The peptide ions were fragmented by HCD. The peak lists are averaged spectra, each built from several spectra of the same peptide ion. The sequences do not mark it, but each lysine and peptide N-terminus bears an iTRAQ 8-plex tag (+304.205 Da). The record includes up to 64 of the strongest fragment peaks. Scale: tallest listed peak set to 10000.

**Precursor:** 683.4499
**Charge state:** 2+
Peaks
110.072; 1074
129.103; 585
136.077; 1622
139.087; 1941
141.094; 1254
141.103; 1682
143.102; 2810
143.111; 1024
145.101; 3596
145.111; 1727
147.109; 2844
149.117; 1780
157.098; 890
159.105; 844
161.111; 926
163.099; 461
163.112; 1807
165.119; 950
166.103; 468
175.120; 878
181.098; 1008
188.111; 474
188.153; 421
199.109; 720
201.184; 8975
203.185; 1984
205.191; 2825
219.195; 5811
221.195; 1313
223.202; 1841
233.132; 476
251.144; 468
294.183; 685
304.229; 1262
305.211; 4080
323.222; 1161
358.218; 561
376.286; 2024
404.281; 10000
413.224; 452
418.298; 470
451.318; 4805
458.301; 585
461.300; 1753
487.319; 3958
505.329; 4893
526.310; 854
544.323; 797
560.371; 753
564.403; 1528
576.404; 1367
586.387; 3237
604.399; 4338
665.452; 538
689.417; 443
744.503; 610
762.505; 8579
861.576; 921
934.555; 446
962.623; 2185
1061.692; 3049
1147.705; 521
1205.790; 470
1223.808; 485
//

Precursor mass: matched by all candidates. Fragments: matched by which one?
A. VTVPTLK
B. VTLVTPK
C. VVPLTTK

Final answer: A, VTVPTLK. Series b and y, matched ions: 9 for A, 5 for B and 3 for C.

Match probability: 0.99
Ion assignments:
451.318: y1
564.403: y2
665.452: y3
762.505: y4
861.576: y5
962.623: y6
404.281: b1
505.329: b2
604.399: b3
744.503: y4-H2O
487.319: b2-H2O
586.387: b3-H2O
376.286: a1
576.404: a3
305.211: tag ion